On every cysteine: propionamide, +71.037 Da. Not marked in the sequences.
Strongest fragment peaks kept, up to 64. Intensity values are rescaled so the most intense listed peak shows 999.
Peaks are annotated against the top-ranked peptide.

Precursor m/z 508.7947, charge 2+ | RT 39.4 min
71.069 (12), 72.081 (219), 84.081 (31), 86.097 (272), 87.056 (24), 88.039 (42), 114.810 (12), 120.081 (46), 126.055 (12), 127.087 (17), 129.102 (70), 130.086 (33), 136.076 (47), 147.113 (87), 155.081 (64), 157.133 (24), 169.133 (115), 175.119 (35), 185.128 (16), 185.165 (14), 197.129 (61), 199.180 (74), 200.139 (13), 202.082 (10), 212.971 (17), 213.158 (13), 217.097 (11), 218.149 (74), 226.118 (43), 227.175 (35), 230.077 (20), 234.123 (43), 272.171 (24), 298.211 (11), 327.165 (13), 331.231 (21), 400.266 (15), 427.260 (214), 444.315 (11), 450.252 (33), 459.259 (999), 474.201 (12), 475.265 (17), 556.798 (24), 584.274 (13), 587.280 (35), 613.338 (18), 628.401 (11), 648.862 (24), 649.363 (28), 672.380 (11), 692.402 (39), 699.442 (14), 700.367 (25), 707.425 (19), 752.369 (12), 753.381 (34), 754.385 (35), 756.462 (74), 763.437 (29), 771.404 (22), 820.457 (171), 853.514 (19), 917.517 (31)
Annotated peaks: 147.11 (y1), 218.15 (y2), 331.23 (y3), 444.32 (y4), 692.40 (y6), 763.44 (y7), 820.46 (y8), 917.52 (y9), 459.26 (y9 2+), 197.13 (b2), 129.10 (y1-H2O), 130.09 (y1-NH3), 200.14 (y2-H2O), 628.40 (y6-CH4SO), 699.44 (y7-CH4SO), 756.46 (y8-CH4SO), 853.51 (y9-CH4SO), 427.26 (y9-CH4SO 2+), 450.25 (y9-H2O 2+), 169.13 (a2), 127.09 (internal-PG-CO), 155.08 (internal-PG), 157.13 (internal-LA-CO), 185.13 (internal-LA), 199.18 (internal-LL-CO), 226.12 (internal-PGA), 227.18 (internal-LL), 298.21 (internal-LLA), 327.17 (internal-PGAT), 474.20 (internal-PGATM[Oxidation]), 72.08 (imm V), 84.08 (imm K-NH3), 86.10 (imm L/I)
Possible identities:
1. VPGATM[Oxidation]LLAK: 0.99
PTMs: oxidation on M6
Chemical formula: C45H81N11O13S
Theoretical neutral mass: 1015.5736 Da
Mass error: +1.2 ppm
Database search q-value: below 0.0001
Source protein: Methylmalonate-semialdehyde/malonate-semialdehyde dehydrogenase [acylating], mitochondrial (ALDH6A1, Q07536)
Position in protein: 216-225
Taxon: Bos taurus

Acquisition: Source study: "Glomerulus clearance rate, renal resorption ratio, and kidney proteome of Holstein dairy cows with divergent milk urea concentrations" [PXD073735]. Source organism: Bos taurus. Experimental condition: strain: German Holstein; material: kidney cortex and medulla; medium: total mixed ration, 15% crude protein. Proteolysis was carried out with trypsin. MS used: Q Exactive HF.